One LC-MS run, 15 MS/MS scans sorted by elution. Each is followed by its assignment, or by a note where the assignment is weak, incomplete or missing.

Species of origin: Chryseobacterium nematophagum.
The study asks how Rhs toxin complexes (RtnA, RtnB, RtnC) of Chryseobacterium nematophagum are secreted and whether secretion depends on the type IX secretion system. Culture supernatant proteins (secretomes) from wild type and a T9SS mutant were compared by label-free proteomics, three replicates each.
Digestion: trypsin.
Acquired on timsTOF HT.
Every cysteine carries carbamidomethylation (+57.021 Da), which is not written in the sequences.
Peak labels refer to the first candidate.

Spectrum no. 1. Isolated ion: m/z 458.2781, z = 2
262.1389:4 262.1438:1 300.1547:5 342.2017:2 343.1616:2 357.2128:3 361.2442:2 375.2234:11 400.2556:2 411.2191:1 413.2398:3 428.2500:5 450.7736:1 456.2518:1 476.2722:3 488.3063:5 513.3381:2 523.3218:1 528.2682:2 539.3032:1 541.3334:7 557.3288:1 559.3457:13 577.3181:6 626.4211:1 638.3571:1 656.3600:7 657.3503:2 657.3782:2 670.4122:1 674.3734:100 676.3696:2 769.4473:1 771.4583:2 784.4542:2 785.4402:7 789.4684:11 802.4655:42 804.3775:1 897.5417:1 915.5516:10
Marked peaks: y2 +DK 262.1389 | y3 +L 375.2234 | y4 +I 488.3063 | y5 +A 559.3457 | y6 +D 674.3734 | y7 +K 802.4655 | b3 +LKD 357.2128 | b4 +A 428.2500 | b5 +I 541.3334 | b7 +LD 769.4473 | y6-H2O 656.3600 | y6-NH3 657.3503 | y7-H2O 784.4542 | y7-NH3 785.4402 | b4-NH3 411.2191 | b5-H2O 523.3218 | a4 400.2556 | a5 513.3381 | prec 915.5516 | DAI internal 300.1547 | ILD internal 342.2017 | DAIL internal 413.2398
Peptide call: LKDAILDK (98%)
Molecular formula: C41H74N10O13; Precursor error: -2.2 ppm; Bond coverage: 7 of 7; Source protein: Trigger factor (D1631_06480, A0A3M7LB21); Observed mass: 914.542 Da

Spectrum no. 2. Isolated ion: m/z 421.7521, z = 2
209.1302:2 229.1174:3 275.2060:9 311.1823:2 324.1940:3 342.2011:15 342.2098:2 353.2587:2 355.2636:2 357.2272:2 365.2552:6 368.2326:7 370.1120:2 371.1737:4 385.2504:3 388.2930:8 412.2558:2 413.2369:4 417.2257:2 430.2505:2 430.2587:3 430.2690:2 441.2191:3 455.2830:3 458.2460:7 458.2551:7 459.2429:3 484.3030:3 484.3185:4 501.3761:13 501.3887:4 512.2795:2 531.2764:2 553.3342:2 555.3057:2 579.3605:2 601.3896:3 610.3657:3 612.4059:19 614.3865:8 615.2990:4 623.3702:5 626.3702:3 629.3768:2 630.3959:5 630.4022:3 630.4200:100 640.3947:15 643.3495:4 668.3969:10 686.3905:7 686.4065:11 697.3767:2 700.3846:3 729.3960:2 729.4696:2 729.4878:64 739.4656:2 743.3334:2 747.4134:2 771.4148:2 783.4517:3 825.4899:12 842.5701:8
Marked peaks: no assignments
Peptide call: unknown
Observed mass: 841.490 Da

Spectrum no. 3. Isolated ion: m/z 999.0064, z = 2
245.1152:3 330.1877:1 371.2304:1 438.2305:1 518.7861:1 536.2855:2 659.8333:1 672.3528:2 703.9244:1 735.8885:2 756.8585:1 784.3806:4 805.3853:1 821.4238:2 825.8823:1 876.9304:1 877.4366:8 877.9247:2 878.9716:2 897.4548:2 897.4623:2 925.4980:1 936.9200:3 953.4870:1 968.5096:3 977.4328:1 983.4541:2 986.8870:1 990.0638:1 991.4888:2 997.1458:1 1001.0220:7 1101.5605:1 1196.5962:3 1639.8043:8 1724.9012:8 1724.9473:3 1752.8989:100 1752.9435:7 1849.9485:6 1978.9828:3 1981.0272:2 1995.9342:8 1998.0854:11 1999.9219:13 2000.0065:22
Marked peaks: no assignments
Peptide call: no confident match
Observed mass: 1995.998 Da

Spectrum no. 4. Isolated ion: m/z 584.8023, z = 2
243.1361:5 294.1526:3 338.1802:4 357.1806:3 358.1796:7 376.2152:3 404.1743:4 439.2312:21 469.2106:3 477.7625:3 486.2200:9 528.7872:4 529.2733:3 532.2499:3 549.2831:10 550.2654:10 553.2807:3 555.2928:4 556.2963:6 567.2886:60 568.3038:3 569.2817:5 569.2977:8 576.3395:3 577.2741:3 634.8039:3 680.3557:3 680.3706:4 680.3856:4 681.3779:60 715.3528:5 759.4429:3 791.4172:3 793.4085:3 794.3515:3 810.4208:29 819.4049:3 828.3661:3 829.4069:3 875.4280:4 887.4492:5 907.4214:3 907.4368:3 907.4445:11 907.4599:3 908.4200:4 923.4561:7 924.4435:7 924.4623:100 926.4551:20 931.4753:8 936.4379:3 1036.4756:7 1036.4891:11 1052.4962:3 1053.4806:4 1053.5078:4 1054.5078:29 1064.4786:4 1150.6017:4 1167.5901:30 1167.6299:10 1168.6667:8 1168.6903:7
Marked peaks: no assignments
Peptide call: none found
Observed mass: 1167.590 Da

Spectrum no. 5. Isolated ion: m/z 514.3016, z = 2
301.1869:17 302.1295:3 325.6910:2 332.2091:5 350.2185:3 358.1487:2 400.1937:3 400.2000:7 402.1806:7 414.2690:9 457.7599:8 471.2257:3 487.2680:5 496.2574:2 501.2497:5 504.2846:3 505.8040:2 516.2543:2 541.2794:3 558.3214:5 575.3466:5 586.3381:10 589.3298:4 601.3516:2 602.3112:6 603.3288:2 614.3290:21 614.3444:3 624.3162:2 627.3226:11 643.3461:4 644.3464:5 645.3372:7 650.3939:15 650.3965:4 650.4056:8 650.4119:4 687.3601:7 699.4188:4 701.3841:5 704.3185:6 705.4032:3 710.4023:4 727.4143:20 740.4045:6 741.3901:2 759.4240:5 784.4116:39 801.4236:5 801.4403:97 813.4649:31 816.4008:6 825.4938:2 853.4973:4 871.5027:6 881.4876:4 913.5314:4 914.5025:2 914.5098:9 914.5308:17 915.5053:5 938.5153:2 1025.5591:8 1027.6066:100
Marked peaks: no assignments
Peptide call: unassigned
Observed mass: 1026.589 Da

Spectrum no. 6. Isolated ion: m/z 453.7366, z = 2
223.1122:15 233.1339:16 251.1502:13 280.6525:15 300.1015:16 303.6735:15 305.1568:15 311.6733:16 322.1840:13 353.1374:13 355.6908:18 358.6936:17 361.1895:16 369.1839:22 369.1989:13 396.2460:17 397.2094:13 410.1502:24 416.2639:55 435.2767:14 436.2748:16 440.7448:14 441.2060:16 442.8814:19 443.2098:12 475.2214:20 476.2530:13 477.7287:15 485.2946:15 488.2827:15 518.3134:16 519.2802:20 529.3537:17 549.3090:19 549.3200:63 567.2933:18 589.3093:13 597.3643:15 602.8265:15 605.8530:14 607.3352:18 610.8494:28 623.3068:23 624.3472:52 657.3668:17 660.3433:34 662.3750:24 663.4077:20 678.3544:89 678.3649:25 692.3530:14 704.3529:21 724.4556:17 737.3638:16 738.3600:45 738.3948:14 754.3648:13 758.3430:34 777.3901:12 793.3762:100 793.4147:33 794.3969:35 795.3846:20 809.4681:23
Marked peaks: y2 +FR 322.1840 | y4 +NL 549.3090 | y5 +E 678.3544 | y6 +D 793.3762 | y2-NH3 305.1568 | y5-H2O 660.3433
Peptide call: LDENLFR (90%)
Molecular formula: C40H63N11O13; Precursor error: -2.2 ppm; Bond coverage: 4 of 6; Source protein: Amidinotransferase (D1632_04125, A0A3M7LEJ5); Observed mass: 905.459 Da

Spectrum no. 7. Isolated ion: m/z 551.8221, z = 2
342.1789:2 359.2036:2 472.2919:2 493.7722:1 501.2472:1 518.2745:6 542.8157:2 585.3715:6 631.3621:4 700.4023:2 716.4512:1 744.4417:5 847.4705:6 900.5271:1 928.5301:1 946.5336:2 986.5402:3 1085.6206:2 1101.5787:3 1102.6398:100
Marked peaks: no assignments
Peptide call: unidentified
Observed mass: 1101.630 Da

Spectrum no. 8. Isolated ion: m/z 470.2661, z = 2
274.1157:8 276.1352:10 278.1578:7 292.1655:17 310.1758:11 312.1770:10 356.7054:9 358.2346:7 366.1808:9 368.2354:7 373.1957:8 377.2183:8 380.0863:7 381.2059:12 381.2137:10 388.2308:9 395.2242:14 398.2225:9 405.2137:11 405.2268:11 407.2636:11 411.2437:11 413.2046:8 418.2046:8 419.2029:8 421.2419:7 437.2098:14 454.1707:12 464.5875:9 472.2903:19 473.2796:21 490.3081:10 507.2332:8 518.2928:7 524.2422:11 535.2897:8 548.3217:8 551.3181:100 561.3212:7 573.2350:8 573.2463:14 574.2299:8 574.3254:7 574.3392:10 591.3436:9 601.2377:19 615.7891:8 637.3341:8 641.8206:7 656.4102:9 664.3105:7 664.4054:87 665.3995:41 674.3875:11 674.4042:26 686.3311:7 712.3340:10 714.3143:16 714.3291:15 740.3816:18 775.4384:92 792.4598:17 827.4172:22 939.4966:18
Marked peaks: no assignments
Peptide call: unidentified
Observed mass: 938.518 Da

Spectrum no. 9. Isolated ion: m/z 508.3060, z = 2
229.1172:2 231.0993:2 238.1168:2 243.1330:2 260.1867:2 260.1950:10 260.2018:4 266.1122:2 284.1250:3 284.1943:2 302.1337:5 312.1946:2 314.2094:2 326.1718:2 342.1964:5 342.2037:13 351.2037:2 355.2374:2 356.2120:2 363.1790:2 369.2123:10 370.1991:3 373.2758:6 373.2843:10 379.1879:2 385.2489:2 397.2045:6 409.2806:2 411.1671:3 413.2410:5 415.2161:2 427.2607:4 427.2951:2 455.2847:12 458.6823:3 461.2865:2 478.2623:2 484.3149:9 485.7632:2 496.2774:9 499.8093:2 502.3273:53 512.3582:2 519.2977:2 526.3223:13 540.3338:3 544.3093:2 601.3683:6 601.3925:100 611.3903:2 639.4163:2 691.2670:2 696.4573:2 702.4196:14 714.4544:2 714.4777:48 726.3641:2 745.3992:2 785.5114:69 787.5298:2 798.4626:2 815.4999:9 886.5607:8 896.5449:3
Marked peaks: no assignments
Peptide call: unassigned
Observed mass: 1014.597 Da

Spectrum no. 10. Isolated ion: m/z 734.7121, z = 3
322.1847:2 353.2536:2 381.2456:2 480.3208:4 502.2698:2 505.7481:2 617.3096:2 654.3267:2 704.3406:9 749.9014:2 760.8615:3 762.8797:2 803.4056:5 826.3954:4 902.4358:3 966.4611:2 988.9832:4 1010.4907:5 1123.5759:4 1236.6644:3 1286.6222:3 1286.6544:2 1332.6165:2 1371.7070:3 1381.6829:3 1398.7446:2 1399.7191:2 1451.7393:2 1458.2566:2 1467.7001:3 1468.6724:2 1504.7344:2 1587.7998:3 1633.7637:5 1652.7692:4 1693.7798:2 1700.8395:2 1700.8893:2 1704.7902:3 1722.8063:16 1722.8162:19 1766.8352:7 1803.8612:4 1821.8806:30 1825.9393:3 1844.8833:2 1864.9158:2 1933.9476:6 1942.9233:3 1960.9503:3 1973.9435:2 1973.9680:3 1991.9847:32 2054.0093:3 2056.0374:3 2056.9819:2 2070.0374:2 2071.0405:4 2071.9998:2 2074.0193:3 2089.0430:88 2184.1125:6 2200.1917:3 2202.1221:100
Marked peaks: no assignments
Peptide call: not identified
Observed mass: 2201.114 Da

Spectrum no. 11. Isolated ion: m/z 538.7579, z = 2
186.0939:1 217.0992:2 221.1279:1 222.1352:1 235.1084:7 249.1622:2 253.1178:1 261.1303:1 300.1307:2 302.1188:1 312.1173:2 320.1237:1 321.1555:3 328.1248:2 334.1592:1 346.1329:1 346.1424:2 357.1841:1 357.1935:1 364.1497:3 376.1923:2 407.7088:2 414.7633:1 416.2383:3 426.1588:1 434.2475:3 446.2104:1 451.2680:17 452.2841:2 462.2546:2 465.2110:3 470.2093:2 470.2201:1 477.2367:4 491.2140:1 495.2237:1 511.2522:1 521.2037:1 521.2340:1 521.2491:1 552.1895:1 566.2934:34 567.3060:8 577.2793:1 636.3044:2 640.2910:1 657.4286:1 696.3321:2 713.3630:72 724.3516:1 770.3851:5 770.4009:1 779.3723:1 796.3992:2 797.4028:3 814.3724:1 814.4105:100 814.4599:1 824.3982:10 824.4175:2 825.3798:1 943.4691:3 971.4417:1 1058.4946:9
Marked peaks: no assignments
Peptide call: unidentified
Observed mass: 1075.501 Da

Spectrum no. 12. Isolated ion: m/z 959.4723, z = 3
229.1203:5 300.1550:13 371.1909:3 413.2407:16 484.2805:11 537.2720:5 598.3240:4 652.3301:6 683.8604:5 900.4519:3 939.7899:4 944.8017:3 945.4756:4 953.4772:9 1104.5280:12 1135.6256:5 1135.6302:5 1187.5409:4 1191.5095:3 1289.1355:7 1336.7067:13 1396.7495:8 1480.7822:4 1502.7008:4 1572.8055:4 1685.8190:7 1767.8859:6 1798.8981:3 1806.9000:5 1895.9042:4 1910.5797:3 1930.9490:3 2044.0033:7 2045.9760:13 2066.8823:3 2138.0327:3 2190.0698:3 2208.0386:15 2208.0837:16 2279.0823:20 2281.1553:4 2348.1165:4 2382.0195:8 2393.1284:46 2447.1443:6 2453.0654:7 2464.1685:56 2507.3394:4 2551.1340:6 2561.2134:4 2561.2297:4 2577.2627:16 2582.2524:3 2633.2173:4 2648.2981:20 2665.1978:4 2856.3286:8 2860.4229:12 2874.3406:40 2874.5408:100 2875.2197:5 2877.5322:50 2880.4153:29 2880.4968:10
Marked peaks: no assignments
Peptide call: not identified
Observed mass: 2875.395 Da

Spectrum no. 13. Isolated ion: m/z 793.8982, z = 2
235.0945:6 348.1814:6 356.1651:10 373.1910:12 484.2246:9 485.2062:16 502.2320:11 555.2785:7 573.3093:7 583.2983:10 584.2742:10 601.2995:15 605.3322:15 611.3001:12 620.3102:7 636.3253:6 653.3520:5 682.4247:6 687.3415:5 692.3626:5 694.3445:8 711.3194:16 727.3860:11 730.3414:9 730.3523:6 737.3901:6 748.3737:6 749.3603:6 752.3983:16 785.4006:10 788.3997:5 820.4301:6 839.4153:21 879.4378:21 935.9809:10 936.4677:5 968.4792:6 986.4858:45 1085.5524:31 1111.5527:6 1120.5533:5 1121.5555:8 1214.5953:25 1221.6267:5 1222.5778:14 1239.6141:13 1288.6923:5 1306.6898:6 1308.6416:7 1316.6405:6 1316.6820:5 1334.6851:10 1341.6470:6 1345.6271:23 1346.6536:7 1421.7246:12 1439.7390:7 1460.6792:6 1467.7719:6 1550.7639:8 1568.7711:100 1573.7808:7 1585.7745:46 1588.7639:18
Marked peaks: no assignments
Peptide call: unassigned
Observed mass: 1585.782 Da

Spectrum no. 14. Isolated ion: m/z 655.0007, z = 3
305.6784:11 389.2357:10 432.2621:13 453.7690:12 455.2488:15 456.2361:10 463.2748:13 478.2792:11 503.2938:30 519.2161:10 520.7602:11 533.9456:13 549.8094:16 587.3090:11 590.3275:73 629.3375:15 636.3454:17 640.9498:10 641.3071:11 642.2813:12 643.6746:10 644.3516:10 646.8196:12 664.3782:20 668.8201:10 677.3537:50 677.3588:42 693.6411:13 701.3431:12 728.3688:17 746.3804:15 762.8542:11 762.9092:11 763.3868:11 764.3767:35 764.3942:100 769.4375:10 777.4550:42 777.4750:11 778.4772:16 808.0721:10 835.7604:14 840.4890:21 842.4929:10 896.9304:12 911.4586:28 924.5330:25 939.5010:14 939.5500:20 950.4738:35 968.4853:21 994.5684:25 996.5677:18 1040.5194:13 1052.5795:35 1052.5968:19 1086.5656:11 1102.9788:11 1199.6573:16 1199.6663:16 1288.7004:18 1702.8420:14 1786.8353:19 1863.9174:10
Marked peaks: no assignments
Peptide call: unknown
Observed mass: 1961.980 Da
Part of the spectrum fits: LGAVHSVIFAGFSSSAVASR [z=3] - b5 478.2792 | y5 503.2938 | y6 590.3275 | b7 664.3782 | y7 677.3588 | y8 764.3942 | y9 911.4586 | b9 924.5330 | y10 968.4853 | b12 1199.6573

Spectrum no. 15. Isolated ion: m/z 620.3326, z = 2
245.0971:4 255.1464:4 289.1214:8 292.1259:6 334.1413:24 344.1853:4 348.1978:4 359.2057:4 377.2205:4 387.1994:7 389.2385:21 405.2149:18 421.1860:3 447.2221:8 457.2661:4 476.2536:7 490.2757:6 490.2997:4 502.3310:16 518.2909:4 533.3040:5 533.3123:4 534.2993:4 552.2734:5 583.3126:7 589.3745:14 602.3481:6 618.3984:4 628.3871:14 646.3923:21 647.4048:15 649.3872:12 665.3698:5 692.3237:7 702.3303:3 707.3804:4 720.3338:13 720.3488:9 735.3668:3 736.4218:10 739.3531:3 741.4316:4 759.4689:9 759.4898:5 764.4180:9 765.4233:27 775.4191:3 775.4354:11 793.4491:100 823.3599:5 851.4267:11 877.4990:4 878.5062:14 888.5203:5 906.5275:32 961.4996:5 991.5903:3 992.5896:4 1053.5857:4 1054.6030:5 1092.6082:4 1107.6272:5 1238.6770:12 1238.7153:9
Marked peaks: no assignments
Peptide call: no peptide assigned
Observed mass: 1238.651 Da